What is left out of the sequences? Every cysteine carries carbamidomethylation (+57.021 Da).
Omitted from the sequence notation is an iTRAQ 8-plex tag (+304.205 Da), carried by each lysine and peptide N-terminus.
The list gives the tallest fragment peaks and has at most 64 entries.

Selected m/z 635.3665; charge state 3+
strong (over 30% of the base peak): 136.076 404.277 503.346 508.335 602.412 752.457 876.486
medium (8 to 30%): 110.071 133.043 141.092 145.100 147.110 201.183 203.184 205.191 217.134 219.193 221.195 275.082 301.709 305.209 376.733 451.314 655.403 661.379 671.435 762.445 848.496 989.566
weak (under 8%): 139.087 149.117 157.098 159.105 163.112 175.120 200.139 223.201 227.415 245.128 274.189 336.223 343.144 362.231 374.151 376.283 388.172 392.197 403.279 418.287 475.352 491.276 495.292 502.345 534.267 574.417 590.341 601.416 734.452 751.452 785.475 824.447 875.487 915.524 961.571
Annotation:
- y1, 451.31
- y2, 508.34
- y3, 655.40
- y4, 752.46
- y4^2, 376.73
- y5, 915.52
- b1, 404.28
- b2, 503.35
- b3, 602.41
- b4, 762.45
- b5, 876.49
- b6, 989.57
- a1, 376.28
- a2, 475.35
- a3, 574.42
- a4, 734.45
- a6, 961.57
- int. PF-CO, 217.13
- int. PF, 245.13
- immonium C(cam), 133.04
- immonium Y, 136.08
- intact tag, 305.21
Putative IDs:
#1 VVVCNLYPFGK, very high, 99%
Formula: C75[13C]14H142N20[15N]2O21S
Theoretical neutral mass: 1903.0851 Da
Precursor mass error: -3.9 ppm
Intensity explained: 66%
Protein: Bifunctional purine biosynthesis protein ATIC (ATIC, A0A452F6I8)
Protein positions: 98-108
Observed mass: 1903.078 Da
Order not shown by the fragments: none

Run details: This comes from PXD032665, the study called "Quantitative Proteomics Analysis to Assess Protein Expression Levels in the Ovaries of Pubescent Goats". The sample was obtained from Capra hircus. Digestion enzyme: trypsin. For these measurements the instrument was Q Exactive HF.